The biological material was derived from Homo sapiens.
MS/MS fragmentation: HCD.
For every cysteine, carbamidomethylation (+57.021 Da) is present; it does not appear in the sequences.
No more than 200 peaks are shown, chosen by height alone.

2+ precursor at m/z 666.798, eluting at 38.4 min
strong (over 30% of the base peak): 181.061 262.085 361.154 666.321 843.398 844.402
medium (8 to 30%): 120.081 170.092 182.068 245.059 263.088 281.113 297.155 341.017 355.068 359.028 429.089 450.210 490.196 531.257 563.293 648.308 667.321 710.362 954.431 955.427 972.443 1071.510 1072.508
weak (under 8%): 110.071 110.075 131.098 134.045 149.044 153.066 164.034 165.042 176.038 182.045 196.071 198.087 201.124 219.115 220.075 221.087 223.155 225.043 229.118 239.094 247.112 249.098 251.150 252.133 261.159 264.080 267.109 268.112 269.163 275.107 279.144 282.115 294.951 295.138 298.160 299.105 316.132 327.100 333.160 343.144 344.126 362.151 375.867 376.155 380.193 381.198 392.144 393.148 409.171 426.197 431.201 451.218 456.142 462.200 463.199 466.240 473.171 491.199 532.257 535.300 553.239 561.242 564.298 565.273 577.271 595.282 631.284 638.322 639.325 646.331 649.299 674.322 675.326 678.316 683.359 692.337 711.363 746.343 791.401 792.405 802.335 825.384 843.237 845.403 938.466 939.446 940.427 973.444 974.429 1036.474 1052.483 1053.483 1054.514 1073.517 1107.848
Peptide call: NM[+15.9949]VEPSQHIFD [confident, 99%]
Monoisotopic mass: 1331.5816 Da
Protein: Regulator of G-protein signaling 20 (RGS20, O76081)
Fragment matches:
- 110.071: imm H
- 120.081: imm F
- 134.045: y1+
- 198.087: b2-CH4SO+
- 201.124: int(VE-CO)
- 219.115: int(M[+15.9949]V-CO)
- 223.155: int(HI-CO)
- 229.118: int(VE)
- 245.059: b2-NH3+
- 247.112: int(M[+15.9949]V)
- 251.150: int(HI)
- 261.159: int(IF)
- 262.085: b2+
- 263.088: b2+ isotope
- 281.113: y2+
- 282.115: y2+ isotope
- 297.155: b3-CH4SO+
- 298.160: b3-CH4SO+ isotope
- 333.160: a3+
- 343.144: b3-H2O+
- 344.126: b3-NH3+
- 361.154: b3+
- 376.155: int(M[+15.9949]VE)
- 426.197: b4-CH4SO+
- 450.210: int(PSQH)
- 462.200: a4+
- 466.240: int(SQHI)
- 473.171: b4-NH3+
- 490.196: b4+
- 491.199: b4+ isotope
- 531.257: y4+
- 532.257: y4+ isotope
- 563.293: int(PSQHI)
- 564.298: int(PSQHI) isotope
- 710.362: int(PSQHIF)
- 711.363: int(PSQHIF) isotope
- 746.343: y6+
- 802.335: b7+
- 825.384: y7-H2O+
- 843.398: y7+
- 844.402: y7+ isotope
- 845.403: y7+ 2nd isotope
- 954.431: y8-H2O+
- 955.427: y8-H2O+ isotope
- 972.443: y8+
- 973.444: y8+ isotope
- 1052.483: b9+
- 1053.483: b9+ isotope
- 1071.510: y9+
- 1072.508: y9+ isotope
- 1073.517: y9+ 2nd isotope